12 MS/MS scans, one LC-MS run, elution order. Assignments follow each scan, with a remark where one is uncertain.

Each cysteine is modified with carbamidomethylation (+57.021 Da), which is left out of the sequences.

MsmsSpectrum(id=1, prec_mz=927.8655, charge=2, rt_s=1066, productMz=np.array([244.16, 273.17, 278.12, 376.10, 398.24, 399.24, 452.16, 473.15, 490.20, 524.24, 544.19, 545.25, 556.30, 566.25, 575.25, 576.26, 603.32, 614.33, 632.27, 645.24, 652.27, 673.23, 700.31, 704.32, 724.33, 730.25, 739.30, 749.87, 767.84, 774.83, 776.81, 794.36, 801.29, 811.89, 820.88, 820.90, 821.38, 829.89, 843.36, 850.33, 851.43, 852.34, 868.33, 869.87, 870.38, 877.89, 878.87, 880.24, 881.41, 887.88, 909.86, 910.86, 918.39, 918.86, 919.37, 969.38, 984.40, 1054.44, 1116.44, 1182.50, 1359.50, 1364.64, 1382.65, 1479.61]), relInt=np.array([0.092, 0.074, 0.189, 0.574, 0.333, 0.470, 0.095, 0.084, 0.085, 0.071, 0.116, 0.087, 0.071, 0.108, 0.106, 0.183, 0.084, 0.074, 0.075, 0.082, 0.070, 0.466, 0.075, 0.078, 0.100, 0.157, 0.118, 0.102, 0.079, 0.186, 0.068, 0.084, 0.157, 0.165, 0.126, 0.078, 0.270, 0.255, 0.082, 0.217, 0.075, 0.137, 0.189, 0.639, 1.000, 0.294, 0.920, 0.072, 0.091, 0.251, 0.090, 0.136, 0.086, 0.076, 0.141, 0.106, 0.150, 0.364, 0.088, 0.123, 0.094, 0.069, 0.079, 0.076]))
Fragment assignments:
y2 +PK	244.16
y4 +PG	398.24
y6 +SS[Phospho]	652.27
y7 +S	739.30
y8 +E	868.33
y10 +SV	1054.44
y12 +GA	1182.50
y15 +PAE	1479.61
b3 +AHS[Phospho]	376.10
b4 +P	473.15
b5 +A	544.19
b6 +E	673.23
b7 +G	730.25
b8 +A	801.29
b11 +SVE	1116.44
y8-H2O	850.33
y16-H3PO4++	774.83
y17-H3PO4++	843.36
b3-H3PO4	278.12
b6-H3PO4	575.25
b7-H3PO4	632.27
b10-H2O	969.38
b14-H3PO4	1359.50
prec-H3PO4++	878.87
prec-H2O++	918.86
prec-H2O++ isotope	919.37
Candidate: AHS[Phospho]PAEGASVESSS[Phospho]PGPK
Posterior probability: 65%
Not ruled out: AHS[Phospho]PAEGASVESS[Phospho]SPGPK [30%]
These differ only in where the modification sits.
Source protein: Folliculin (FLCN, Q8NFG4)

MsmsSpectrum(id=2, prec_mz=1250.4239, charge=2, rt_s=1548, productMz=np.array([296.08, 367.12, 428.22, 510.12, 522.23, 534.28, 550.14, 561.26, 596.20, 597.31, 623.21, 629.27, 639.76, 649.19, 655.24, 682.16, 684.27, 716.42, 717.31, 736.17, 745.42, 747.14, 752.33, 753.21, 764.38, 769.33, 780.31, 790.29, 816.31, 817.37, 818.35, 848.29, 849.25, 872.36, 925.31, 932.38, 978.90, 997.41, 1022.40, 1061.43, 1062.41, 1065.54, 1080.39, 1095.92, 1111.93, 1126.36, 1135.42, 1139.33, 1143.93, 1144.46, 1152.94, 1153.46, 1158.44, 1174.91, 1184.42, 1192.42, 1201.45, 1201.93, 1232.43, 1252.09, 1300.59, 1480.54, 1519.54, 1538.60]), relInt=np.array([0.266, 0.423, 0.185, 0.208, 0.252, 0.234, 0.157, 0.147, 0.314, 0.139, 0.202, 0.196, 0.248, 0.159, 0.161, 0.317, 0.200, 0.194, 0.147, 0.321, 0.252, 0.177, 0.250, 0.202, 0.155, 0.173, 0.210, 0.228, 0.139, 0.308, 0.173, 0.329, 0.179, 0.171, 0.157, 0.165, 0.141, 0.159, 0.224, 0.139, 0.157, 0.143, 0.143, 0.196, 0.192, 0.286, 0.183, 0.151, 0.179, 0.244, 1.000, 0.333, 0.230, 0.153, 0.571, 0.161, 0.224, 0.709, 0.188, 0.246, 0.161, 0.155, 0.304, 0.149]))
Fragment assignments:
y4	522.23
y7 +TGH	817.37
y8 +D	932.38
y9 +E	1061.43
y14-NH3	1519.54
y21-H2O++	1184.42
b6-H3PO4	682.16
b7-H3PO4	753.21
prec-H3PO4++	1201.45
Candidate: NESS[Phospho]DS[Phospho]ALGDSESEDTGHDMTR
Posterior probability: 15%
Not ruled out: NES[Phospho]SDS[Phospho]ALGDSESEDTGHDMTR [15%]; NESS[Phospho]DSALGDSES[Phospho]EDTGHDMTR [10%]; NES[Phospho]S[Phospho]DSALGDSESEDTGHDMTR [10%]
These differ only in where the modification sits.

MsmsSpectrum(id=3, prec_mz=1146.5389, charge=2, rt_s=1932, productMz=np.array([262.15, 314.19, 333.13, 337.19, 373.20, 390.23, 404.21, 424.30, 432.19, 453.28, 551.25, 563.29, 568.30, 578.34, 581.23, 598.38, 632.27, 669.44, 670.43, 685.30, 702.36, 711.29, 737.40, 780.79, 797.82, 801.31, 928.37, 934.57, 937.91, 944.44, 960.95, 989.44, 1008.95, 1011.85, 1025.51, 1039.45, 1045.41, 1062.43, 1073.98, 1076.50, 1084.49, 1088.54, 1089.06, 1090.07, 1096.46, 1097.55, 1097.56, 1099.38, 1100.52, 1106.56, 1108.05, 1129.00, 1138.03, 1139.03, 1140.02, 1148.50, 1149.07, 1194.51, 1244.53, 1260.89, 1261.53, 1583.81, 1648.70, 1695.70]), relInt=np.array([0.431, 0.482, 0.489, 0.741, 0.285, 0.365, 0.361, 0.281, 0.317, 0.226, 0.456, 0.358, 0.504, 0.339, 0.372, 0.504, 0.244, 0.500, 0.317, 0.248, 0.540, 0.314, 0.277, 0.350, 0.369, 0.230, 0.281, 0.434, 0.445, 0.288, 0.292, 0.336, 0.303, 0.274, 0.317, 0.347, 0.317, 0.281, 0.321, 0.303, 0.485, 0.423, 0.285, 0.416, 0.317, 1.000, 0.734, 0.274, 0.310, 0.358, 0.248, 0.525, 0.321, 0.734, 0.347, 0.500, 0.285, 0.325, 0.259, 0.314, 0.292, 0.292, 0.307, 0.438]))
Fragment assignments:
y5	598.38
y6 +A	669.44
y9 +PPA	934.57
y10-H2O	1097.56
y19-NH3++	1073.98
prec-H3PO4++	1097.55
prec-NH3++	1138.03
Candidate: KRESESESDET[Phospho]PPAAPQLIK
Posterior probability: 20%
Not ruled out: KRESESES[Phospho]DETPPAAPQLIK [15%]; KRESES[Phospho]ESDETPPAAPQLIK [10%]; KRES[Phospho]ESESDETPPAAPQLIK [10%]
These differ only in where the modification sits.

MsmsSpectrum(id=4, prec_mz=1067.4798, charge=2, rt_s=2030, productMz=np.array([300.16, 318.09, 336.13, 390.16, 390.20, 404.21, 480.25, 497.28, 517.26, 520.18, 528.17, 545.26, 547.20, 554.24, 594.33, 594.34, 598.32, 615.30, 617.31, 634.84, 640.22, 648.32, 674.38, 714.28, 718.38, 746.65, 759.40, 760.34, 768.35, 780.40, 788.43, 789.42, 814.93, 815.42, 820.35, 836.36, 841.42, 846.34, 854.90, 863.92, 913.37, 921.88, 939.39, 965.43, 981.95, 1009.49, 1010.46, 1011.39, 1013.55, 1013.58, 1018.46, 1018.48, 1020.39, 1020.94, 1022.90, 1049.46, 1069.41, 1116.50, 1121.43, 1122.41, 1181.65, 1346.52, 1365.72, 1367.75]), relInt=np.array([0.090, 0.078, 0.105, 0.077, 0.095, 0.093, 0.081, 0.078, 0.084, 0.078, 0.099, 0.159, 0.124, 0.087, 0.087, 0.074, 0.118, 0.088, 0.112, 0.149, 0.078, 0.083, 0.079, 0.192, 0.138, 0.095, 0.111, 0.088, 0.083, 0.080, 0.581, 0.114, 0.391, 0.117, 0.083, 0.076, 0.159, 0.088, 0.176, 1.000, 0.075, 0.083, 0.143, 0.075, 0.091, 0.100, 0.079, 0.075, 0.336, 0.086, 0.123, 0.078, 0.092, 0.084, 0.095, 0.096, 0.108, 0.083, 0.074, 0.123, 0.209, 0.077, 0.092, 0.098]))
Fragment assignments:
y4	497.28
y5 +P	594.34
y7 +PP	788.43
y10 +PGA	1013.55
y12 +PA	1181.65
y13++ +S	634.84
y14 +P	1365.72
y17++ +PPS[Phospho]	863.92
b10	1121.43
b13 +PGA	1346.52
y4-NH3	480.25
y17-H3PO4++	814.93
y17-H2O++	854.90
prec-H3PO4++	1018.48
int. YEP	390.16
Candidate: DYEPPS[Phospho]PSPAPGAPPPPPQR
Posterior probability: 80%
Not ruled out: DYEPPSPS[Phospho]PAPGAPPPPPQR [10%]
These differ only in where the modification sits.
Source protein: Afadin (AFDN, P55196)

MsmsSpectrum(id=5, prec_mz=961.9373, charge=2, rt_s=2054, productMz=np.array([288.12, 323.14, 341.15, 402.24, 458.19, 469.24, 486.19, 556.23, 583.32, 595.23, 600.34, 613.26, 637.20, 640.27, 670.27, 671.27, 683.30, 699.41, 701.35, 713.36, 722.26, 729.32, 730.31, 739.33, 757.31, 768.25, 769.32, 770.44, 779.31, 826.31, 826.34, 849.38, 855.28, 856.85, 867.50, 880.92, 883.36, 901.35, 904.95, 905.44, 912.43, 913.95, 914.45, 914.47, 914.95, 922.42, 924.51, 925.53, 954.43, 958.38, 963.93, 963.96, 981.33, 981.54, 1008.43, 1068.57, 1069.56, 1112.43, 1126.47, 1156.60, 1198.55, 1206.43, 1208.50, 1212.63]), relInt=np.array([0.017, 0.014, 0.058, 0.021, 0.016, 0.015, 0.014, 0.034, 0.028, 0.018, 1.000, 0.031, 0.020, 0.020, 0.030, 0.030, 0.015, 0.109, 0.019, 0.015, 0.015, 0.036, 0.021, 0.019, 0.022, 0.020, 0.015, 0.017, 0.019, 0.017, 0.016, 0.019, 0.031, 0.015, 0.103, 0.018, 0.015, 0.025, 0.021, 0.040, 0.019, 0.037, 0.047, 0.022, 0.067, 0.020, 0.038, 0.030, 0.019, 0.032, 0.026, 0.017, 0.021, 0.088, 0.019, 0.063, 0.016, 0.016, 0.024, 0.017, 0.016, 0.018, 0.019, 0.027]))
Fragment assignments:
y3 +VQR	402.24
y5 +PT	600.34
y6 +V	699.41
y7 +A	770.44
y8 +P	867.50
y9 +G	924.51
y10 +G	981.54
y11 +S	1068.57
y13 +GS	1212.63
b3 +[Acetyl]-ASS	288.12
b8	768.25
b9 +S	855.28
y5-NH3	583.32
b4-H2O	341.15
b6-H3PO4	556.23
b7-H3PO4	613.26
b8-H3PO4	670.27
b9-H3PO4	757.31
b11-H3PO4	901.35
b11-H2O	981.33
b12-H3PO4	958.38
b14-H3PO4	1126.47
b14-H2O	1206.43
Candidate: [Acetyl]-ASSAQS[Phospho]GGSSGGPAVPTVQR
Posterior probability: 90%
Not ruled out: [Acetyl]-ASS[Phospho]AQSGGSSGGPAVPTVQR [5%]
These differ only in where the modification sits.
Calculated monoisotopic mass: 1921.8531 Da
Source protein: Staphylococcal nuclease domain-containing protein 1 (SND1, Q7KZF4)

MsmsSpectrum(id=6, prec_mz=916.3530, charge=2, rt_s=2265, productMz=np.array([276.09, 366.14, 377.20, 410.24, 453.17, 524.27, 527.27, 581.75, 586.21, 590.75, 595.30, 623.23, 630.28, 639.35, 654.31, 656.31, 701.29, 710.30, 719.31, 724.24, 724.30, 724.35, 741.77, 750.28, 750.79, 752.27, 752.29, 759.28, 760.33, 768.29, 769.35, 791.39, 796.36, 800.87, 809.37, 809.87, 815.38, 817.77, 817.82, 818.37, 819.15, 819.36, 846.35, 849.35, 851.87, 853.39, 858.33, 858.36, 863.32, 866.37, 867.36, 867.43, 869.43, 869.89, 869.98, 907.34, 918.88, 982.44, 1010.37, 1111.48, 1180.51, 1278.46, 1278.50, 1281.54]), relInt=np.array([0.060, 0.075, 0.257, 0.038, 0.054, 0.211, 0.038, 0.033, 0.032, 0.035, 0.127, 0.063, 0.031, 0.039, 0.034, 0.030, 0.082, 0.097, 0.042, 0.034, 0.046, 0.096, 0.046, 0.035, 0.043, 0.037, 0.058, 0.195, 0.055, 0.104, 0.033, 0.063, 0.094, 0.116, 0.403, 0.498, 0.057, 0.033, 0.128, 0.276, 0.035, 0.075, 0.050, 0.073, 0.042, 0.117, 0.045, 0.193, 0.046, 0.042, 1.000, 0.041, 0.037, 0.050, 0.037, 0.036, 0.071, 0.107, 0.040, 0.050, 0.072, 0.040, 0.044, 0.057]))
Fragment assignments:
y3 +TEK	377.20
y4 +F	524.27
y5 +A	595.30
y6 +E	724.35
y7 +E	853.39
y8 +E	982.44
y9 +E	1111.48
y10 +S[Phospho]	1278.46
b3 +VVS[Phospho]	366.14
b4 +S	453.17
y10-H3PO4	1180.51
y10-H3PO4++	590.75
y11-H3PO4	1281.54
y13-H3PO4++	768.29
y14-H3PO4++	817.82
b6-H3PO4	623.23
b9-H3PO4	1010.37
prec-H3PO4++	867.36
prec-H2O++	907.34
Candidate: VVS[Phospho]STS[Phospho]EEEEAFTEK
Posterior probability: 85%
Not ruled out: VVSS[Phospho]TS[Phospho]EEEEAFTEK [15%]
These differ only in where the modification sits.
Calculated monoisotopic mass: 1830.6850 Da
Source protein: Oxidation resistance protein 1 (OXR1, Q8N573)

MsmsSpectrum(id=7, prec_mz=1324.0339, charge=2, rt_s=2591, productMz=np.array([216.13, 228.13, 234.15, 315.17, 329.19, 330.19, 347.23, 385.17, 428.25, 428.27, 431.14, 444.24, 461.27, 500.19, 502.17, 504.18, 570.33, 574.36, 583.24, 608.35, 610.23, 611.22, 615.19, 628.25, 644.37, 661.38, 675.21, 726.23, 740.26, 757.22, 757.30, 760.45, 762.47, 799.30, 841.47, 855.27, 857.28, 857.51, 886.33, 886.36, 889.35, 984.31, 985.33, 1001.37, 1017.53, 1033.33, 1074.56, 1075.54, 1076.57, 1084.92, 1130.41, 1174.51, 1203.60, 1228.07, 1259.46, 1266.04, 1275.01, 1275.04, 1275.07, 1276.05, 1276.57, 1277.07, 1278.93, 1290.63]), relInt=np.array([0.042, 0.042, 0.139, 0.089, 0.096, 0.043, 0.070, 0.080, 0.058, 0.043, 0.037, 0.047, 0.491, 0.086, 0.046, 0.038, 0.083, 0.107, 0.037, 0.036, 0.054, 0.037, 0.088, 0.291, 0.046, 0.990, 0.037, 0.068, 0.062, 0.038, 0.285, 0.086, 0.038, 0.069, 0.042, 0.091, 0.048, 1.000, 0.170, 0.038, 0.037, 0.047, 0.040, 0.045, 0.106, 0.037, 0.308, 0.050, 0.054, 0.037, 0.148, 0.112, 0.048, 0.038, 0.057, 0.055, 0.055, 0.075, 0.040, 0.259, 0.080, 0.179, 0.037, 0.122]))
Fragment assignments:
y2 +SK	234.15
y3 +L	347.23
y4 +N	461.27
y5 +I	574.36
y6 +S	661.38
y7 +V	760.45
y8 +P	857.51
y9 +C	1017.53
y10 +G	1074.56
y11 +E	1203.60
y12 +S	1290.63
b6	726.23
b7 +E	855.27
b8 +E	984.31
y2-H2O	216.13
y4-NH3	444.24
y6-NH3	644.37
b4-H3PO4	385.17
b5-H3PO4	500.19
b6-H3PO4	628.25
b7-H3PO4	757.30
b8-H3PO4	886.33
b9-H3PO4	1001.37
b10-H3PO4	1130.41
b11-H3PO4	1259.46
prec-H3PO4++	1275.04
int. SIN	315.17
Candidate: SDIS[Phospho]DQEEDEESEGCPVSINLSK
Posterior probability: 75%
Not ruled out: S[Phospho]DISDQEEDEESEGCPVSINLSK [25%]
These differ only in where the modification sits.
Source protein: Pericentriolar material 1 protein (PCM1, Q15154)

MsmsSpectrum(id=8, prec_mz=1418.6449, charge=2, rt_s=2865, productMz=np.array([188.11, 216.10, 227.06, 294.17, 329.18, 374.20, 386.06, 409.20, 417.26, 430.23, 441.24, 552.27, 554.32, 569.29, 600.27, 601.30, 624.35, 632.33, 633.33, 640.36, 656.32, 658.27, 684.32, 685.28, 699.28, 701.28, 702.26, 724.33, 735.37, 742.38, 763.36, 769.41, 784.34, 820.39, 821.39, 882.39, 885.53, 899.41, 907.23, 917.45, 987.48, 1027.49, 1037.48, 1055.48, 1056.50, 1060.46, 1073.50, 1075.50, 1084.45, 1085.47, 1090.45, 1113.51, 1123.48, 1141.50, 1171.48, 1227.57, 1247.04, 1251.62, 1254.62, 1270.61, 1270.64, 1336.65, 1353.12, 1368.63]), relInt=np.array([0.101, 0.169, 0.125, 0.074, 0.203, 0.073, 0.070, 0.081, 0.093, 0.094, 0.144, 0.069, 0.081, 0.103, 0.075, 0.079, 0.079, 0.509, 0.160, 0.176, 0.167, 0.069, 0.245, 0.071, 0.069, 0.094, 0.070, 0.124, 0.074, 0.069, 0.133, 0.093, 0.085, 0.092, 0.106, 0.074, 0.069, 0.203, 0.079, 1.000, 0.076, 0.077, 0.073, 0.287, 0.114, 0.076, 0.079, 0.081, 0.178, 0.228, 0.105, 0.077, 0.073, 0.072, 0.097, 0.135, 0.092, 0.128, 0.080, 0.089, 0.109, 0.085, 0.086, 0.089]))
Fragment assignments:
y5	632.33
y7 +GM	820.39
y8 +P	917.45
y9 +S[Phospho]	1084.45
y10 +S	1171.48
b2 +SQ	216.10
b3 +L	329.18
b6 +PTL	640.36
b7 +E	769.41
b12	1227.57
y10-H3PO4	1073.50
y20-NH3++	1090.45
b4-NH3	409.20
a2	188.11
int. PTLE	441.24
int. PTLEQ	569.29
int. PTLEQD	684.32
Candidate: SQLPTLEQDGGTQNPVSS[Phospho]PGMSQELR
Posterior probability: 85%
Not ruled out: SQLPTLEQDGGTQNPVS[Phospho]SPGMSQELR [5%]
These differ only in where the modification sits.
Calculated monoisotopic mass: 2835.2746 Da
Source protein: Transcriptional coactivator YAP1 (YAP1, P46937)

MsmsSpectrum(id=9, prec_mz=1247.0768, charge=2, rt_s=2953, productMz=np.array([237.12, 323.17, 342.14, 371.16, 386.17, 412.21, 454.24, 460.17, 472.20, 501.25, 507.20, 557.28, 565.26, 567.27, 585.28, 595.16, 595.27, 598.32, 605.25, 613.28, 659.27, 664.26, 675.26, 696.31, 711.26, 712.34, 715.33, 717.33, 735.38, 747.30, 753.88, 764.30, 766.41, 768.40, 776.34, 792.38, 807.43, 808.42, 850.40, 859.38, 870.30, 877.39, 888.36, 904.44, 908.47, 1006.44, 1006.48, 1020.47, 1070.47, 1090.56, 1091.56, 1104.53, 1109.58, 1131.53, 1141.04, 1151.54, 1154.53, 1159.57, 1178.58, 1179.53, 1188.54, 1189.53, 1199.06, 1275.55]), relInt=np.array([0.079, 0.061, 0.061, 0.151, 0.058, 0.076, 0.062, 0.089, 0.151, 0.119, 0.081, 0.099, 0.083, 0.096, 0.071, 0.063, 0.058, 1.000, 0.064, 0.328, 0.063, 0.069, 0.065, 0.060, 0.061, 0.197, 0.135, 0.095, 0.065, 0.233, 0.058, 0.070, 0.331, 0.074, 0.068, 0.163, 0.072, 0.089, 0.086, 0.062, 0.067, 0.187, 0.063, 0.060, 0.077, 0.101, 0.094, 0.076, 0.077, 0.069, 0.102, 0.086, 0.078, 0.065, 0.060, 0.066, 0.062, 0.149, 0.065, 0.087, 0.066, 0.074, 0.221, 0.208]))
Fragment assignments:
y5	598.32
y7 +PA	766.41
y12	1275.55
b7	764.30
b8 +I	877.39
b9 +E	1006.44
b6-H2O	675.26
b8-H2O	859.38
int. PSDA	371.16
int. PSDAIE	613.28
Candidate: YETPSDAIEVISPASS[Phospho]PAPPQEK
Posterior probability: 70%
Not ruled out: YETPSDAIEVISPAS[Phospho]SPAPPQEK [15%]
These differ only in where the modification sits.
Source protein: Nuclear receptor corepressor 1 (NCOR1, O75376)

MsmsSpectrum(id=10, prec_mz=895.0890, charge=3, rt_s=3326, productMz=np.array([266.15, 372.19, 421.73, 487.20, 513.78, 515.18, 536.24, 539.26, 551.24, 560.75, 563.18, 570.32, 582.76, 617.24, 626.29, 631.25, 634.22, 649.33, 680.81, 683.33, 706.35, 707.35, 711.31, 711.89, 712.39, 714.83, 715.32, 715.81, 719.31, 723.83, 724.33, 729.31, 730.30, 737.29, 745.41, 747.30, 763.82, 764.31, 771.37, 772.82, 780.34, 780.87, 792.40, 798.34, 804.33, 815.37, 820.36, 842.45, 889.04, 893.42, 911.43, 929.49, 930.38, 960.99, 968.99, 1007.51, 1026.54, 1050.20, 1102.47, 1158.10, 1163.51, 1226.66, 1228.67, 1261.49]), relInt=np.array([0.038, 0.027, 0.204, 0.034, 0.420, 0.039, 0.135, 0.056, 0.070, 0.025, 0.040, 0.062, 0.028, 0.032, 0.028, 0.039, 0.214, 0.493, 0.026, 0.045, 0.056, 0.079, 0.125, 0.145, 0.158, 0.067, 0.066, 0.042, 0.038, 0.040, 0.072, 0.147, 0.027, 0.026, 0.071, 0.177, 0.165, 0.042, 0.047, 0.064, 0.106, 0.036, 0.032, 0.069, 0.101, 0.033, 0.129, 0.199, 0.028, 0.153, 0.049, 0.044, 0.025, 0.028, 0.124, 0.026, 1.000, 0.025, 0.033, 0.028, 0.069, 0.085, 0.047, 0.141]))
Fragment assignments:
y7	745.41
y8 +P	842.45
y8++	421.73
y9 +S	929.49
y10 +P	1026.54
y10++	513.78
y11++ +L	570.32
y12 +S	1226.66
y14++ +PV	711.89
y19++	968.99
y23++	1158.10
b5	563.18
b6 +A	634.22
b7 +L	747.30
b8 +G	804.33
b12	1261.49
b6-H3PO4	536.24
b7-H3PO4	649.33
b8-H3PO4	706.35
b12-H3PO4	1163.51
a7	719.31
int. PPA	266.15
y14++ isotope	712.39
Candidate: SNS[Phospho]PPALGPEACPVSLPSPPEASTLK
Posterior probability: 50%
Not ruled out: S[Phospho]NSPPALGPEACPVSLPSPPEASTLK [40%]
These differ only in where the modification sits.
Source protein: Sharpin (SHARPIN, Q9H0F6)

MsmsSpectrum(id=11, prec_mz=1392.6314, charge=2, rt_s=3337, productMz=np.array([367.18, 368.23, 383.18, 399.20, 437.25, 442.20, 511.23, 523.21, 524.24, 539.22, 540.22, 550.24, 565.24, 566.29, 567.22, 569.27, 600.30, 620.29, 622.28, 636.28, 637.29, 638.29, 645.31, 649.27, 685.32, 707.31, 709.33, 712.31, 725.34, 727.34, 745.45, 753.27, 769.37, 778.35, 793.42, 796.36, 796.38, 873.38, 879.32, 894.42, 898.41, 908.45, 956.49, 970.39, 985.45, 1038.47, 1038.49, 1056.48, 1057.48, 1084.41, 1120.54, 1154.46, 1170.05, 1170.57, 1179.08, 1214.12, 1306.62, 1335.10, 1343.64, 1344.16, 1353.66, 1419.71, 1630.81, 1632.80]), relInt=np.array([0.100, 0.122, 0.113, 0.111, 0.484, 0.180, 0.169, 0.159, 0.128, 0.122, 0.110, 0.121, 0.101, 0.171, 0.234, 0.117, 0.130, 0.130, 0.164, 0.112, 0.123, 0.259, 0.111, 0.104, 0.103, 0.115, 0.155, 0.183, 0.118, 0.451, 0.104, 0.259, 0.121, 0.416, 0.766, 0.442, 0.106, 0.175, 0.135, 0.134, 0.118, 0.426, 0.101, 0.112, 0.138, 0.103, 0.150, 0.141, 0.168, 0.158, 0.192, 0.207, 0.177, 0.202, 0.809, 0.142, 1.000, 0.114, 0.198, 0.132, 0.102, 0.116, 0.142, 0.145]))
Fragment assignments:
y3 +YVR	437.25
y4 +E	566.29
y6 +NL	793.42
y7 +D	908.45
y11	1306.62
y12 +L	1419.71
y14 +PN	1630.81
y22++	1179.08
b6	753.27
b11	1154.46
y22-NH3++	1170.57
b7-H3PO4	712.31
b9-H3PO4	898.41
b10-H3PO4	985.45
b11-H3PO4	1056.48
prec-H3PO4++	1343.64
int. PPMG	383.18
b11-H3PO4 isotope	1057.48
Candidate: YPS[Phospho]PPMGSVSAPNLPTAEDNLEYVR
Posterior probability: 99%
Calculated monoisotopic mass: 2783.2514 Da
Source protein: Crk-like protein (CRKL, P46109)

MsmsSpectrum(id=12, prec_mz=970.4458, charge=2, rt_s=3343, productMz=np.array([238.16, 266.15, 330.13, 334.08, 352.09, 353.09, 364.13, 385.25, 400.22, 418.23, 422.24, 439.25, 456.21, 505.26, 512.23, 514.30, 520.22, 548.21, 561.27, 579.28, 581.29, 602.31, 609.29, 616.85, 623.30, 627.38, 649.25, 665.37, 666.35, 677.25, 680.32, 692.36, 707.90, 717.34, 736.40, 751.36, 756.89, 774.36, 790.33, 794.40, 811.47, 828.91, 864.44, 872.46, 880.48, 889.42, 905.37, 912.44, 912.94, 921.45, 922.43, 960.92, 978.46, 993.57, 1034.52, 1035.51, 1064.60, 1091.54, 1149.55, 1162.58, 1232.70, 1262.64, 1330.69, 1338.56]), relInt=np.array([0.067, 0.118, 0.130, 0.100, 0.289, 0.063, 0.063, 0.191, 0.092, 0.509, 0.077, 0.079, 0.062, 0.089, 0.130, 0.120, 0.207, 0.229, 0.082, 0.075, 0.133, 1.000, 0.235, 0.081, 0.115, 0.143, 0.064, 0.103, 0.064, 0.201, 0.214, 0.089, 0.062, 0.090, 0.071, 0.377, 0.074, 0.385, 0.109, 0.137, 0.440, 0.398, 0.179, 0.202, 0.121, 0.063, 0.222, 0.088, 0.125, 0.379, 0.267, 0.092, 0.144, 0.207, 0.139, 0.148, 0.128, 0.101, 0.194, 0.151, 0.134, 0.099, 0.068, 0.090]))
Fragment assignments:
y3 +PIR	385.25
y4 +E	514.30
y5 +L	627.38
y7 +PS	811.47
y8 +S[Phospho]	978.46
y9 +L	1091.54
y10 +A	1162.58
y12 +PA	1330.69
b3 +AEE	330.13
y8-H3PO4	880.48
y9-H3PO4	993.57
y10-H3PO4	1064.60
y12-H3PO4	1232.70
y12-H3PO4++	616.85
y14-H3PO4++	756.89
b5-H3PO4	512.23
b6-H3PO4	609.29
b7-H3PO4	680.32
b8-H3PO4	751.36
b9-H3PO4	864.44
prec-H3PO4++	921.45
int. S[Phospho]PS-H2O	334.08
int. S[Phospho]PS	352.09
Candidate: AEELS[Phospho]PAALS[Phospho]PSLEPIR
Posterior probability: 99%
Calculated monoisotopic mass: 1938.8741 Da
Source protein: Rho guanine nucleotide exchange factor 5 (ARHGEF5, Q12774)

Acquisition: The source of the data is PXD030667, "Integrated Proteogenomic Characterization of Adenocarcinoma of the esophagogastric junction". Taxonomy: Homo sapiens. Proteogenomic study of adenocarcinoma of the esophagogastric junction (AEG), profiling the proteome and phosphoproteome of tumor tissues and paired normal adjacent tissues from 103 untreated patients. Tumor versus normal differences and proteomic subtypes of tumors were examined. The peptides come from proteins digested with trypsin. Measured on autoflex.